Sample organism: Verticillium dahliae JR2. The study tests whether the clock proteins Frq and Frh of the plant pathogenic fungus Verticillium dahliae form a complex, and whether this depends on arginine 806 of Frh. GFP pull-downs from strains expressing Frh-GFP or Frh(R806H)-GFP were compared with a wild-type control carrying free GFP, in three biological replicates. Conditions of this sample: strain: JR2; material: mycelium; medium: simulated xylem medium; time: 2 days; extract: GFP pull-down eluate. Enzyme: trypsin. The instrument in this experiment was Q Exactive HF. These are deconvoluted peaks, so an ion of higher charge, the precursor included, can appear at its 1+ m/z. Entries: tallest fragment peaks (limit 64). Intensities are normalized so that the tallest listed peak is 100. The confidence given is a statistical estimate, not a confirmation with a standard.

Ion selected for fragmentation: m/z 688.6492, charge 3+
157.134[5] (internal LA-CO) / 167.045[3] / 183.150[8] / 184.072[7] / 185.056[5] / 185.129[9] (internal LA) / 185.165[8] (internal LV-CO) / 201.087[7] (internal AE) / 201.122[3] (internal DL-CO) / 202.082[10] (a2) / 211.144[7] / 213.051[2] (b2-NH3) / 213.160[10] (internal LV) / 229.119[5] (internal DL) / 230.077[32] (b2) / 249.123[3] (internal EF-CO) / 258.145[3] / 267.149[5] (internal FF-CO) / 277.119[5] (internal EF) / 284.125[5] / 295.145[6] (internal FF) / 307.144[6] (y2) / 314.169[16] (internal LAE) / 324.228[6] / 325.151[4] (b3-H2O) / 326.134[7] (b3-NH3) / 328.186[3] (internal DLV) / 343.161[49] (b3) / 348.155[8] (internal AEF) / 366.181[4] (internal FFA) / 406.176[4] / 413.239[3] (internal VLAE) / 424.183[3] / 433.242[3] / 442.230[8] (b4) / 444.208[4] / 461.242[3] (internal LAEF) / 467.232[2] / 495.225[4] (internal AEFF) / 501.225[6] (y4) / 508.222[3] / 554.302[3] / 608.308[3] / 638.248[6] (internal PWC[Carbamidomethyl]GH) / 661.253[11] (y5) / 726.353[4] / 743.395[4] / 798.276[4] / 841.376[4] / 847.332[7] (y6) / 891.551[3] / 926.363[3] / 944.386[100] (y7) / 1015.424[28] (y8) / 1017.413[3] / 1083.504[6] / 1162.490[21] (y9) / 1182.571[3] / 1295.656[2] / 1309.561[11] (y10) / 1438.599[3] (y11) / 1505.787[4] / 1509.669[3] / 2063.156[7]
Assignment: NDLVLAEFFAPWC[Carbamidomethyl]GHC[Carbamidomethyl]K
Probability correct: 0.90
Other candidates: n/a
Formula: C94H134N24O25S2
Bonds covered: 12 of 16
Precursor neutral mass: 2062.926 Da
Cleavage: one end was not made by the enzyme